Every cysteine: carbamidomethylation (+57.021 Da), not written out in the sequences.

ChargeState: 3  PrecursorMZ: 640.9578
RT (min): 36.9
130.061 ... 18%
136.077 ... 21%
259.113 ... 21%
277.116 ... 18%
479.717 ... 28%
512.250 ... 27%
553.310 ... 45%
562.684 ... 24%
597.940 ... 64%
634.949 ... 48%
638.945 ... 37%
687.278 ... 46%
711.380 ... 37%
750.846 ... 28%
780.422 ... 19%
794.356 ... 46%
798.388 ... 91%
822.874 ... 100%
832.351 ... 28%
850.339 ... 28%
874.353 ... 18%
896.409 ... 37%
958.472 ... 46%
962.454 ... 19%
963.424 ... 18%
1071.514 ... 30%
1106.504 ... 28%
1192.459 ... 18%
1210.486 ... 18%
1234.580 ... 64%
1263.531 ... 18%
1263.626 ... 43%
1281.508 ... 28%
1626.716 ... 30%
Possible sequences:
* (+42.01)-SFGSEHYLCSASSYRK (high)
Formula: C83H121N23O28S | Calculated monoisotopic mass: 1919.8472 Da | Precursor error: +2.3 ppm | Explained intensity: 65% | Bonds covered: 10 of 15 | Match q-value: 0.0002 | From protein: Alpha-internexin (Ina, P46660) | Taxon: Mus musculus | Measured neutral mass: 1919.852 Da | Order not shown by the fragments: E5-H6, C9-S10, S13-K16
Marked peaks: 553.310: y4, 711.380: y6, 479.717: y8^2, 1071.514: y9, 1234.580: y10, 750.846: y12^2, 794.356: y13^2, 822.874: y14^2, 896.409: y15^2, 597.940: y15^3, 277.116: b2, 687.278: b6, 850.339: b7, 963.424: b8, 1210.486: b10, 1281.508: b11, 1626.716: y14-H2O, 1192.459: b10-H2O, 1263.531: b11-H2O, 634.949: precursor-H2O^3, 136.077: immonium Y

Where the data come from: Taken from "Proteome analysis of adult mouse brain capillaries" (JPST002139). The sample was taken from Mus musculus. Sample conditions: time: adult. Proteolysis: trypsin. Source instrument: TripleTOF 5600.